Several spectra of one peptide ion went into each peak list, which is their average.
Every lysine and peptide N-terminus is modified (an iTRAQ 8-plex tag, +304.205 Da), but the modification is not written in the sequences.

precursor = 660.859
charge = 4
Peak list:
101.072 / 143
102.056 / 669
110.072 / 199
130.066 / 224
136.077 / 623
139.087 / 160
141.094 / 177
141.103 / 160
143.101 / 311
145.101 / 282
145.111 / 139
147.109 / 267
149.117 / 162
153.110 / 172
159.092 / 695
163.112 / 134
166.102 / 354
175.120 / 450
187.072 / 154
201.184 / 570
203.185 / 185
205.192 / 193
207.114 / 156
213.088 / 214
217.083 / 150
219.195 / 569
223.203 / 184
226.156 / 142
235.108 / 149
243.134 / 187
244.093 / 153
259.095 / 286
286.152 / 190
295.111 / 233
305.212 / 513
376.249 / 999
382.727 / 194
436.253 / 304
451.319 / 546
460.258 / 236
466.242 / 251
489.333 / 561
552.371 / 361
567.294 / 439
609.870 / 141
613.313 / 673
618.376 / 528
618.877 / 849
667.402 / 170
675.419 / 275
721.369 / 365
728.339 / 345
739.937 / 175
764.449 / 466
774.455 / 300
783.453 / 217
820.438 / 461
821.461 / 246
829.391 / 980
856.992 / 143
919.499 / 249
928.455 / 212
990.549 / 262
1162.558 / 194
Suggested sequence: AIEEGKLESFVTDFYQR (prob. 99%)
PTMs: only the fixed ones | Theoretical neutral mass: 2639.4056 Da | Cleavages seen: 13 of 16 | Protein: Queuine tRNA-ribosyltransferase (tgt, P0A847) | Location: 348-364 | Order taken from the database: E4-K6, Y15-Q16
Peaks accounted for: 101.07 is Imm-Q | 102.06 is Imm-E | 136.08 is Imm-Y | 175.12 is y1 | 286.15 is y2-NH3 | 305.21 is tag ion | 376.25 is b1 | 466.24 is y3 | 489.33 is b2 | 609.87 is b6-H2O++ | 613.31 is y4 | 618.38 is b3 | 618.88 is b6++ | 675.42 is b7++ | 728.34 is y5 | 739.94 is b8++ | 774.46 is b9-H2O++ | 783.45 is b9++ | 829.39 is y6 | 856.99 is b10++ | 928.46 is y7 | 1162.56 is y9

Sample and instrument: The sample was sourced from Escherichia coli. Precursor fragmentation: HCD.